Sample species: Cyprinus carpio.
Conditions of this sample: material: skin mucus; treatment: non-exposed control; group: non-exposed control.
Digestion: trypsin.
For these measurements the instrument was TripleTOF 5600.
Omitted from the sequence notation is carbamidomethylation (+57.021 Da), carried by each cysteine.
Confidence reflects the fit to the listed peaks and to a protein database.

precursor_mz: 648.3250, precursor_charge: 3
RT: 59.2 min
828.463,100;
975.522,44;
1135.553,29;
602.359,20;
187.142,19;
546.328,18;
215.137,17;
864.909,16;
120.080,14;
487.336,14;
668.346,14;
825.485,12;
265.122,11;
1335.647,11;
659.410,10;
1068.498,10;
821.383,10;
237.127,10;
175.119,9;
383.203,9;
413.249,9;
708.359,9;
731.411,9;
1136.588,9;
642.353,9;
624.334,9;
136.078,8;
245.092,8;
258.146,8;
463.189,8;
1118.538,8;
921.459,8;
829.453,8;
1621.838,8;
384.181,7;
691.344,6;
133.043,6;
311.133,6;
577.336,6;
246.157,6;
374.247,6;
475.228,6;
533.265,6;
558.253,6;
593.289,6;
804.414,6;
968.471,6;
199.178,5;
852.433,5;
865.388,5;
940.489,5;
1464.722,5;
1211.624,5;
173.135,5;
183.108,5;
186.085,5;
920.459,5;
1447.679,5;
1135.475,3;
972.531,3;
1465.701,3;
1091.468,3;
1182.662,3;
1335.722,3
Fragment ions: 175.119 y1 +R, 246.157 y2 +A, 374.247 y3 +K, 487.336 y4 +I, 602.359 y5 +D, 731.411 y6 +E, 828.463 y7 +P, 975.522 y8 +F, 1135.553 y9 +C, 1335.647 y11 +SL, 668.346 y11^2, 1464.722 y12 +E, 864.909 y14^2 +TY, 921.459 y15^2 +L, 215.137 b2 +TL, 1118.538 y9-17, 1447.679 y12-17, 187.142 a2, 120.080 Imm-F, 133.043 Imm-C(cam), 136.078 Imm-Y
Plausible peptides:
1. TLTYESLCFPEDIKAR	very high
Mass error: +1.3 ppm | Matched intensity: 55% | Backbone bonds with an ion: 13 of 15 | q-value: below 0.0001 | Observed mass: 1941.953 Da | Residues the ladder does not order: T3-Y4, S6-L7